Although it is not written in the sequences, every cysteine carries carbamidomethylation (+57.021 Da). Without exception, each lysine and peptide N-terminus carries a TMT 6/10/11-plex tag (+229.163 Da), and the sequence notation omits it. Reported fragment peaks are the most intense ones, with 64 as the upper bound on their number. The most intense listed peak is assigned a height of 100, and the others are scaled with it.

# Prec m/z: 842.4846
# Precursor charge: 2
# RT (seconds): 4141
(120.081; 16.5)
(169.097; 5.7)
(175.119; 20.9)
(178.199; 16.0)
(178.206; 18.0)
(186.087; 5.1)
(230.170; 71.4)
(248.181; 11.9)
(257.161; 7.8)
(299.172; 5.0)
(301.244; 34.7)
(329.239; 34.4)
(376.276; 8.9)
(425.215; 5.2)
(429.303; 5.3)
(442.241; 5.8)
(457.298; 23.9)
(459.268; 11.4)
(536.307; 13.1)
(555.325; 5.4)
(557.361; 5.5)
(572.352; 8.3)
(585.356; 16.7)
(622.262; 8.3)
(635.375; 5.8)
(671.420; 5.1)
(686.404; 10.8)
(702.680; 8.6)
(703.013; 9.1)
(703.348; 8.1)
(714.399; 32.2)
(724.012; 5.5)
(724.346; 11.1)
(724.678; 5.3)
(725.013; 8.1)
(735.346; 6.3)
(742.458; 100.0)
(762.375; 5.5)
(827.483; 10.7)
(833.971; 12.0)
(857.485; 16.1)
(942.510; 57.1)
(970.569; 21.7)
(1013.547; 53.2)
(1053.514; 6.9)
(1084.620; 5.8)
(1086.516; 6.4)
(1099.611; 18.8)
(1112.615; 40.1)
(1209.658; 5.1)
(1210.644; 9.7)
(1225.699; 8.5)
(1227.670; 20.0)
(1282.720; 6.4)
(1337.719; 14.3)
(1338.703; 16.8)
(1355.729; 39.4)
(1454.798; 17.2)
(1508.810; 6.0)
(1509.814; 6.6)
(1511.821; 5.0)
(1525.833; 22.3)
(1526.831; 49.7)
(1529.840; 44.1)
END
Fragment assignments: y(1) = 175.119 | y(4) = 459.268 | y(5) = 572.352 | y(6) = 671.420 | y(7) = 742.458 | y(8) = 857.485 | y(9) = 970.569 | y(10) = 1099.611 | y(11) = 1227.670 | y(12) = 1355.729 | b(1) = 329.239 | b(2) = 457.298 | b(3) = 585.356 | b(4) = 714.399 | b(5) = 827.483 | b(6) = 942.510 | b(7) = 1013.547 | b(8) = 1112.615 | b(9) = 1225.699 | b(10) = 1282.720 | y(2)-NH3 = 257.161 | y(4)-NH3 = 442.241 | y(5)-NH3 = 555.325 | y(11)-H2O = 1209.658 | y(11)-NH3 = 1210.644 | y(12)-H2O = 1337.719 | y(12)-NH3 = 1338.703 | a(1) = 301.244 | a(2) = 429.303 | a(3) = 557.361 | a(4) = 686.404 | a(8) = 1084.620 | parent-NH3++ = 833.971 | int GQ = 186.087 | int IGQ = 299.172 | whole tag = 230.170
Interpretation: VQQEIDAVIGQVR
Estimated probability: 99%
PTMs: only the fixed ones
Precursor error: +1.7 ppm
Matched intensity: 69%
Neutral mass: 1682.955 Da
Order taken from the database: Q11-V12

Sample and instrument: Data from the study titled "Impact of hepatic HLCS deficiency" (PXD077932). The origin of the sample is Mus musculus. Liver lysed in 8 M urea/TEAB, digested with LysC and trypsin, TMT 10-plex labelled, basic pH reverse-phase fractionation into 24 fractions, each run 2 h on Easy nLC 1200 with Orbitrap Fusion Lumos, HCD MS2. The sample: run type: fraction series; material: liver; genotype: Hlcs floxed; time: 24 h fasted; tmt mix: eGFP-injected control and iCre-injected Hlcs liver knockout; fraction: 13. Cleaved with trypsin. Acquisition: HCD on Orbitrap Fusion Lumos.